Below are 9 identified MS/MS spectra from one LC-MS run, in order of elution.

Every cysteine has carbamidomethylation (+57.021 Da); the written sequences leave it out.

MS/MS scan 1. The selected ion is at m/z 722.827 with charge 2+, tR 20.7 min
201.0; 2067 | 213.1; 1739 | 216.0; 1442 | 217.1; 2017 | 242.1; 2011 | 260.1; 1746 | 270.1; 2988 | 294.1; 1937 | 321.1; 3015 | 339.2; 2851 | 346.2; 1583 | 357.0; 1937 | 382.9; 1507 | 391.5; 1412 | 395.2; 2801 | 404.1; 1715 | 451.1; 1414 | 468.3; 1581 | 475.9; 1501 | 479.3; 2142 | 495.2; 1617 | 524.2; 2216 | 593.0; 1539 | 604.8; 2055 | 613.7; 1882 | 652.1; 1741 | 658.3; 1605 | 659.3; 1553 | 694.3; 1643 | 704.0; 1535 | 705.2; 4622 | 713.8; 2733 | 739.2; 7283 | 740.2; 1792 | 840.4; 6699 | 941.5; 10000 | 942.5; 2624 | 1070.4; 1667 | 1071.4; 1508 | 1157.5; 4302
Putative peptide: EASSETTGGTETFK
Conf.: 0.99
Modifications: none | Elemental formula: C59H93N15O27 | Theoretical neutral mass: 1443.6365 Da | Share of listed intensity explained: 54% | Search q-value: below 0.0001 | From protein: SPbeta prophage-derived endonuclease YokF (yokF, O32001) | Observed mass: 1443.639 Da | Order taken from the database: G8-T10, F13-K14
Ion assignments: 294.1 = y2 +FK | 395.2 = y3 +T | 524.2 = y4 +E | 739.2 = y7 +GGT | 840.4 = y8 +T | 941.5 = y9 +T | 1070.4 = y10 +E | 1157.5 = y11 +S | 658.3 = y13++ +AS | 201.0 = b2 +EA | 270.1 = b3-H2O | 357.0 = b4-H2O | 260.1 = a3 | 713.8 = prec-H2O++ | 740.2 = y7 isotope | 942.5 = y9 isotope

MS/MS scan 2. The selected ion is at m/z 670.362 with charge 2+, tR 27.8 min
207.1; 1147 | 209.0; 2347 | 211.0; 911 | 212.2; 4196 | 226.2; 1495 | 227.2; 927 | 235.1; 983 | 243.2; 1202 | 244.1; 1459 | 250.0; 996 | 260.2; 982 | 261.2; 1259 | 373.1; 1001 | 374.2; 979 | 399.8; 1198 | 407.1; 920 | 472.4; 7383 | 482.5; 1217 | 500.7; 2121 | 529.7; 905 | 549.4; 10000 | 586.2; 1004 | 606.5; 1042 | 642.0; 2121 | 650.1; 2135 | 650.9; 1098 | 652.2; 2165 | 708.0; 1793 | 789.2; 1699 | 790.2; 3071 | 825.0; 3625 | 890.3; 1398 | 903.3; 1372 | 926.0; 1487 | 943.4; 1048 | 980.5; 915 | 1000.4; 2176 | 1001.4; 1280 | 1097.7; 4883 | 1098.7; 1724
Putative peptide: KNPPINEQMLR
Conf.: 0.99
Modifications: none | Elemental formula: C57H98N18O17S | Theoretical neutral mass: 1338.7078 Da | Share of listed intensity explained: 38% | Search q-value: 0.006 | From protein: UPF0154 protein YneF (yneF, P45708) | Observed mass: 1338.709 Da | Order taken from the database: N6-R11
Ion assignments: 790.2 = y6 | 903.3 = y7 +I | 1000.4 = y8 +P | 500.7 = y8++ | 1097.7 = y9 +P | 549.4 = y9++ | 606.5 = y10++ +N | 243.2 = b2 +KN | 226.2 = b2-NH3 | 1001.4 = y8 isotope | 1098.7 = y9 isotope

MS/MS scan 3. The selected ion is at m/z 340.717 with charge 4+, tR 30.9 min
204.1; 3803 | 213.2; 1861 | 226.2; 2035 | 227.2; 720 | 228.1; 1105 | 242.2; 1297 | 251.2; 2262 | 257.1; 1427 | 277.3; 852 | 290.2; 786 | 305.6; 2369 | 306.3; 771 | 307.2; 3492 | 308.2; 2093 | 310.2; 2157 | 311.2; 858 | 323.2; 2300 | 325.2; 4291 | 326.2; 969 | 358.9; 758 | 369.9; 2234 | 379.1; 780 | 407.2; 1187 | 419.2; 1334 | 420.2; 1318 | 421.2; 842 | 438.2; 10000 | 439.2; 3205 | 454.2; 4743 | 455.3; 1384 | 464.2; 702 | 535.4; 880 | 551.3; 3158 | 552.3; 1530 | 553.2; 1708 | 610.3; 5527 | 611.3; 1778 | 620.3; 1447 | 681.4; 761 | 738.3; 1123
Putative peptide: KPVILAGAGVLHGK
Conf.: 0.99
Modifications: none | Elemental formula: C63H110N18O15 | Theoretical neutral mass: 1358.8398 Da | Share of listed intensity explained: 68% | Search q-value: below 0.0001 | From protein: Acetolactate synthase large subunit (ilvB, P37251) | Observed mass: 1358.839 Da | Order taken from the database: K1-P2, L11-H12, G13-K14
Ion assignments: 204.1 = y2 +GK | 454.2 = y4 +LH | 553.2 = y5 +V | 277.3 = y5++ | 610.3 = y6 +G | 305.6 = y6++ | 681.4 = y7 +A | 738.3 = y8 +G | 369.9 = y8++ | 379.1 = y12+++ | 226.2 = b2 +KP | 325.2 = b3 +V | 438.2 = b4 +I | 551.3 = b5 +L | 307.2 = b3-H2O | 228.1 = y7+++ or y4++ | 439.2 = b4 isotope | 455.3 = y4 isotope | 552.3 = b5 isotope | 611.3 = y6 isotope

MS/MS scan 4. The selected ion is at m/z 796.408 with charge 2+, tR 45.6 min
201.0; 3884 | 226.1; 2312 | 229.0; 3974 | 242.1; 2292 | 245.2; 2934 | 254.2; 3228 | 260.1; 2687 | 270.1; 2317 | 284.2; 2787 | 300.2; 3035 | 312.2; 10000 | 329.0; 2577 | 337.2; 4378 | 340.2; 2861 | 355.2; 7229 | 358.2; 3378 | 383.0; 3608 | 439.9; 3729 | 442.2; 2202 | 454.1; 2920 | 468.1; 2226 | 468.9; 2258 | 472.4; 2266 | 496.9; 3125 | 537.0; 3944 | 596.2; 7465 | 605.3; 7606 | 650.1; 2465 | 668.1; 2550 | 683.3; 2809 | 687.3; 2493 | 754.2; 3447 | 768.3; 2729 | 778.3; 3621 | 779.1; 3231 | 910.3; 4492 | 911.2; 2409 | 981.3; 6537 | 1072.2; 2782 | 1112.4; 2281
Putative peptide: VVLAPMAGVCNSAFR
Conf.: 0.90
Modifications: only the fixed ones | Elemental formula: C69H114N20O19S2 | Theoretical neutral mass: 1590.8011 Da | Share of listed intensity explained: 30% | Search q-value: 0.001 | From protein: Probable tRNA-dihydrouridine synthase 1 (dus1, P37567) | Observed mass: 1590.801 Da | Order taken from the database: V1-L3, G8-V9, C10-R15
Ion assignments: 754.2 = y6 | 910.3 = y8 +GV | 981.3 = y9 +A | 1112.4 = y10 +M | 605.3 = y11++ +P | 312.2 = b3 +VVL | 383.0 = b4 +A | 284.2 = a3 | 911.2 = y8 isotope

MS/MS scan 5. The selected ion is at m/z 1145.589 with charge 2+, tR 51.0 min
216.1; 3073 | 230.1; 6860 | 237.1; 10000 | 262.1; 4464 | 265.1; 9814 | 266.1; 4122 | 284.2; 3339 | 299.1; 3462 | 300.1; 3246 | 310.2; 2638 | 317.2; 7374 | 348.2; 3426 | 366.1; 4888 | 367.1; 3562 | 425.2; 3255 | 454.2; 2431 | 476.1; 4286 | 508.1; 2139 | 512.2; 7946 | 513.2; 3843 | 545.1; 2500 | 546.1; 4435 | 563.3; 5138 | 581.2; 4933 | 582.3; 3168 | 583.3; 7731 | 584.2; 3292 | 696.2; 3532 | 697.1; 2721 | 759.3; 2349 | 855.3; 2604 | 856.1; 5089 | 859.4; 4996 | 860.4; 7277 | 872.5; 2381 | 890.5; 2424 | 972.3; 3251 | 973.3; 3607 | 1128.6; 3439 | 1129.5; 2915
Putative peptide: TYTQSPVLGTNGVIYLASYDK
Conf.: 0.99
Modifications: none | Elemental formula: C104H160N24O34 | Theoretical neutral mass: 2289.1529 Da | Share of listed intensity explained: 51% | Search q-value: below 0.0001 | From protein: Uncharacterized protein YxaL (yxaL, P42111) | Observed mass: 2289.163 Da | Order taken from the database: T1-Y2, Q4-S5, P6-L8, G9-N11, G12-V13, D20-K21
Ion assignments: 262.1 = y2 +DK | 425.2 = y3 +Y | 512.2 = y4 +S | 583.3 = y5 +A | 696.2 = y6 +L | 859.4 = y7 +Y | 972.3 = y8 +I | 1128.6 = y10 +GV | 855.3 = y16++ | 265.1 = b2 +TY | 366.1 = b3 +T | 581.2 = b5 +QS | 890.5 = b8 +PVL | 476.1 = b4-H2O | 759.3 = b7-H2O | 872.5 = b8-H2O | 237.1 = a2 | 584.2 = y5 isotope | 1129.5 = y10 isotope

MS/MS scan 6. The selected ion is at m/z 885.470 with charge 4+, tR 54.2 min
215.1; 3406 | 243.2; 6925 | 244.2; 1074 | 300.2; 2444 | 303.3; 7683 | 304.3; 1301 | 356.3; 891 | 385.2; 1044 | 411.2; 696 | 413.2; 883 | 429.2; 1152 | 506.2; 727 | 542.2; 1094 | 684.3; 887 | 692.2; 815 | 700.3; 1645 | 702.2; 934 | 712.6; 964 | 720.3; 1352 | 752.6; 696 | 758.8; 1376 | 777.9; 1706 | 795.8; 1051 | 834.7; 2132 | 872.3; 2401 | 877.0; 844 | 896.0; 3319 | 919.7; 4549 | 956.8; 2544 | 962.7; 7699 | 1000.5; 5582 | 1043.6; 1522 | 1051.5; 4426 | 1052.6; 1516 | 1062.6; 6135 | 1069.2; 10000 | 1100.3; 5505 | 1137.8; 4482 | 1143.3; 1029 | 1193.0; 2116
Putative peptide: IELGEIEAALVQHPQLEDAAVIVREDQPGDKR
Conf.: 0.90
Modifications: none | Elemental formula: C153H252N44O52 | Theoretical neutral mass: 3537.8427 Da | Share of listed intensity explained: 23% | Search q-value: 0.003 | From protein: Dimodular nonribosomal peptide synthase (dhbF, P45745) | Observed mass: 3537.851 Da | Order taken from the database: I1-E2, I6-Q12, H13-D26, Q27-D30, K31-R32
Ion assignments: 303.3 = y2 +KR | 700.3 = y6 | 758.8 = y20+++ | 243.2 = b2 +IE | 356.3 = b3 +L | 413.2 = b4 +G | 542.2 = b5 +E | 215.1 = a2 | 385.2 = a4

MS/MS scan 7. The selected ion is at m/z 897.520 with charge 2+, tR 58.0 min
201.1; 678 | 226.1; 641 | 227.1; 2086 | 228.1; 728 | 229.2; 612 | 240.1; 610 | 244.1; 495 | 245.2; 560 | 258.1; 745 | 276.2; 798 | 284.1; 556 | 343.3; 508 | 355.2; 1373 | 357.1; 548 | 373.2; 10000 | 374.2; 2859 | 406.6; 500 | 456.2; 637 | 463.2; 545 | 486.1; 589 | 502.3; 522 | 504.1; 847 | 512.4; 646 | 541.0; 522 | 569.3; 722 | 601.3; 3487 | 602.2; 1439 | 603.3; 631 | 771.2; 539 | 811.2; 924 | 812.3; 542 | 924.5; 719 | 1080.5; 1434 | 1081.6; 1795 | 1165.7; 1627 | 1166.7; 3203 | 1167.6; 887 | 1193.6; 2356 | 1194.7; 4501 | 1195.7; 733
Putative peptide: RAVELLELVGIPMPEK
Conf.: 0.90
Modifications: none | Elemental formula: C81H140N20O23S | Theoretical neutral mass: 1793.0121 Da | Share of listed intensity explained: 58% | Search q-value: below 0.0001 | From protein: Oligopeptide transport ATP-binding protein OppD (oppD, P24136) | Observed mass: 1793.025 Da | Order taken from the database: R1-E4, L6-E7, E15-K16
Ion assignments: 276.2 = y2 +EK | 373.2 = y3 +P | 504.1 = y4 +M | 601.3 = y5 +P | 771.2 = y7 +GI | 456.2 = b4 | 569.3 = b5 +L | 811.2 = b7 +LE | 924.5 = b8 +L | 1080.5 = b10 +VG | 1193.6 = b11 +I | 258.1 = y2-H2O | 355.2 = y3-H2O | 486.1 = y4-H2O | 1165.7 = a11 | 374.2 = y3 isotope | 602.2 = y5 isotope | 812.3 = b7 isotope

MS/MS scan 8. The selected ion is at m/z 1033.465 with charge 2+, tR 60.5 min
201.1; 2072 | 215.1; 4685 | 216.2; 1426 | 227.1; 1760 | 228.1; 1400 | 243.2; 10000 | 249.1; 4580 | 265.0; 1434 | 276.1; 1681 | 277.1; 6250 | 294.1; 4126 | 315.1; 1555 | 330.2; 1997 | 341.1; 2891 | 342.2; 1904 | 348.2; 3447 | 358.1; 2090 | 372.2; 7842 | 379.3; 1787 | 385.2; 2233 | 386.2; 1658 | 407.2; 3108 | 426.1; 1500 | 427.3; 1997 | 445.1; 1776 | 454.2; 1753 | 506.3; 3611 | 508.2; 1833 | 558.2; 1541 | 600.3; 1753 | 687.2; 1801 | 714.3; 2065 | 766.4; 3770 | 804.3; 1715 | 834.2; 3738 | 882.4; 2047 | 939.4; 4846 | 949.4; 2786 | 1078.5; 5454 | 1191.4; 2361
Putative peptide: LEEYPENIEDFSFFMR
Conf.: 0.99
Modifications: none | Elemental formula: C95H132N20O30S | Theoretical neutral mass: 2064.9139 Da | Share of listed intensity explained: 38% | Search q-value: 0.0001 | From protein: Putative hydrolase YbfO (ybfO, O31455) | Observed mass: 2064.915 Da | Order taken from the database: L1-E2, P5-N7, F13-R16
Ion assignments: 600.3 = y4 | 687.2 = y5 +S | 834.2 = y6 +F | 949.4 = y7 +D | 1078.5 = y8 +E | 1191.4 = y9 +I | 766.4 = y12++ +PEN | 243.2 = b2 +LE | 372.2 = b3 +E | 215.1 = a2

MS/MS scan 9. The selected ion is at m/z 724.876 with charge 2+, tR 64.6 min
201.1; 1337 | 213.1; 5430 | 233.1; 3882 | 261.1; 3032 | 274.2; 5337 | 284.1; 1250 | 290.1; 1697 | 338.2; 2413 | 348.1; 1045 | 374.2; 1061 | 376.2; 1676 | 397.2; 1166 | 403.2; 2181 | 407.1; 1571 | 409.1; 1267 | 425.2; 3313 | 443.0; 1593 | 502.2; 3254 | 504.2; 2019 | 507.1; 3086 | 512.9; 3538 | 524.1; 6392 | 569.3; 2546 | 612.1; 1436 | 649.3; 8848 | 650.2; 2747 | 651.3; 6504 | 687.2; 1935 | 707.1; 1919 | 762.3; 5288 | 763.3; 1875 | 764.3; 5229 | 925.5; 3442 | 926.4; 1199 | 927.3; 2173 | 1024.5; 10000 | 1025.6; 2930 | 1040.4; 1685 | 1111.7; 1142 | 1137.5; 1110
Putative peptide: [Gln->pyro-Glu]-QILSPYIFDDVR
Conf.: 0.99
Modifications: cyclisation to pyroglutamate on the N-terminus | Elemental formula: C68H101N15O20 | Theoretical neutral mass: 1447.7347 Da | Share of listed intensity explained: 40% | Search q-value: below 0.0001 | From protein: SPbeta prophage-derived uncharacterized protein YopH (yopH, O31930) | Observed mass: 1447.737 Da | Order taken from the database: Q1-L3, V11-R12
Ion assignments: 274.2 = y2 +VR | 504.2 = y4 +DD | 651.3 = y5 +F | 764.3 = y6 +I | 927.3 = y7 +Y | 1024.5 = y8 +P | 512.9 = y8++ | 1111.7 = y9 +S | 338.2 = b3 +[Gln->pyro-Glu]-QIL | 425.2 = b4 +S | 407.1 = b4-H2O | 397.2 = a4 | 1025.6 = y8 isotope

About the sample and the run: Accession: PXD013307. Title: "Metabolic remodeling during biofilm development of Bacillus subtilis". The sample was taken from Bacillus subtilis subsp. subtilis NCIB 3610 = ATCC 6051 = DSM 10. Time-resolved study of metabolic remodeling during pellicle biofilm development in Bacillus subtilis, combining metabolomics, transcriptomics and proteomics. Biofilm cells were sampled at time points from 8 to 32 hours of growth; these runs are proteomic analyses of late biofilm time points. Sample details: strain: NCIB 3610; material: pellicle biofilm cells; time: 28 h. The peptides result from digestion with trypsin. The method of fragmentation was HCD. Fragment tolerance: 0.5 m/z.